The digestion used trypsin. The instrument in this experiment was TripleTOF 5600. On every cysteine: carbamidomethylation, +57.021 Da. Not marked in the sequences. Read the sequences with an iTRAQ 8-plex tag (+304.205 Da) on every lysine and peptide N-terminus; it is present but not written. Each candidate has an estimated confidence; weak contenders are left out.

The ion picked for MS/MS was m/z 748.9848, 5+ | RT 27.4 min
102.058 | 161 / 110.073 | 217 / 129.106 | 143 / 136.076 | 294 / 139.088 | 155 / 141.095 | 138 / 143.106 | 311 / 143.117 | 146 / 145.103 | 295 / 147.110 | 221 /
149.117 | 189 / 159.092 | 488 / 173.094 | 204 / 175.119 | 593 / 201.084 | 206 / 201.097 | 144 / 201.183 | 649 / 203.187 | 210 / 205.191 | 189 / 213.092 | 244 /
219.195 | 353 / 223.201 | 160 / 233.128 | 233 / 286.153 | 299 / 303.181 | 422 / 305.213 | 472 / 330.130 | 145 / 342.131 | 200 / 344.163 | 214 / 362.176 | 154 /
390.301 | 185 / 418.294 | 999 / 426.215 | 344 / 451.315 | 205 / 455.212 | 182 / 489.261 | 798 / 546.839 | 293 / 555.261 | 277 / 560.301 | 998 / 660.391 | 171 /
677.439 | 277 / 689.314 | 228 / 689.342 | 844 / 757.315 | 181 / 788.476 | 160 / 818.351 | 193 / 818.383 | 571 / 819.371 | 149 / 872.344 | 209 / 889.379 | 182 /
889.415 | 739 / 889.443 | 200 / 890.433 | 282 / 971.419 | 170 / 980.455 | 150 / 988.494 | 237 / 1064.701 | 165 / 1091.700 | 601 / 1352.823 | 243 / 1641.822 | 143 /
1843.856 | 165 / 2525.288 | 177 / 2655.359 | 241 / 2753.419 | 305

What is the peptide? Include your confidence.
IQNKPYTETVDSDGRPDEVVAEEAWQR
Probability: 0.99

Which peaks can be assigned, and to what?
175.119: y1 +R | 303.181: y2 +Q | 489.261: y3 +W | 560.301: y4 +A | 689.342: y5 +E | 818.383: y6 +E | 889.415: y7 +A | 988.494: y8 +V | 1641.822: y14 | 1843.856: y16 +SD | 418.294: b1 +I | 660.391: b3 +QN | 1352.823: b6 +KPY | 2525.288: b17 | 2753.419: b19 +EV | 286.153: y2-NH3 | 971.419: y17-NH3(2+) | 390.301: a1 | 330.130: internal AEE | 342.131: internal PDE | 344.163: internal PYT-H2O | 362.176: internal PYT | 426.215: internal DGRP | 136.076: immonium Y | 159.092: immonium W | 305.213: whole tag

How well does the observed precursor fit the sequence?
The deviation from the calculated m/z of 748.9853 is -0.7 ppm.